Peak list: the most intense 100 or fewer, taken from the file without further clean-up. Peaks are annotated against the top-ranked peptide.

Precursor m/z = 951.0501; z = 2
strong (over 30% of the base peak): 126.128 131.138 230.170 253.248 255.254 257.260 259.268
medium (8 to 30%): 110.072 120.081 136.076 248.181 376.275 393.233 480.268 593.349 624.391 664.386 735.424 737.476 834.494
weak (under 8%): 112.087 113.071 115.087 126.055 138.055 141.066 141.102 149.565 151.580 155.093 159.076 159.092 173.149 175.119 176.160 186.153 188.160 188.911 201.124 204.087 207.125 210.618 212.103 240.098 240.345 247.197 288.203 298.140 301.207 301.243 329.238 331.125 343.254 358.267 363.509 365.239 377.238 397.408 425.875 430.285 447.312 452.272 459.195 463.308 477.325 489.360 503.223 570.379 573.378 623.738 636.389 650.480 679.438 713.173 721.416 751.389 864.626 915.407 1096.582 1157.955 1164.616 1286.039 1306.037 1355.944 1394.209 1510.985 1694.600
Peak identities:
| m/z | ion |
|---|---|
| 376.275 | y1+ +K(tmt) |
| 477.325 | y2+ +T |
| 624.391 | y3+ +F |
| 737.476 | y4+ +I |
| 393.233 | b1+ +(tmt)-Y |
| 480.268 | b2+ +S |
| 593.349 | b3+ +L |
| 664.386 | b4+ +A |
| 735.424 | b5+ +A |
| 834.494 | b6+ +V |
| 1164.616 | b9+ +TND |
| 358.267 | y1-H2O+ |
| 365.239 | a1+ |
| 452.272 | a2+ |
| 636.389 | a4+ |
| 331.125 | TND internal |
| 120.081 | imm. F |
| 136.076 | imm. Y |
| 230.170 | tag ion |
| 126.128 | reporter ion |
| 131.138 | reporter ion |
Candidate peptides: {"(tmt)-YSLAAVTNDIFTK(tmt)": 0.90}
Molecular formula: C82[13C]8H143N17[15N]2O25
Theoretical neutral mass: 1900.0712 Da
Mass error: +7.6 ppm
Cleavages seen: 10 of 12
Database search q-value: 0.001
Source protein: Urease accessory protein G (KIW84_072301, A0A9D4ZX84)
Position in protein: 99-111
Organism: Pisum sativum
Neutral mass: 1900.086 Da

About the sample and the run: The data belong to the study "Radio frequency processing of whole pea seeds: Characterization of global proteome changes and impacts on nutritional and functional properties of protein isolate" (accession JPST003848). Sample origin: Lathyrus oleraceus subsp. oleraceus. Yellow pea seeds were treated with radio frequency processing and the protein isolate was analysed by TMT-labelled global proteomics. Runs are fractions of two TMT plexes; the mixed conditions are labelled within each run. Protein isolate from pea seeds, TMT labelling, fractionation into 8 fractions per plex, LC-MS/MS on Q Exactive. Experimental condition: material: seed protein isolate. Proteins were subjected to digestion with trypsin. What were the spectra measured on? Q Exactive.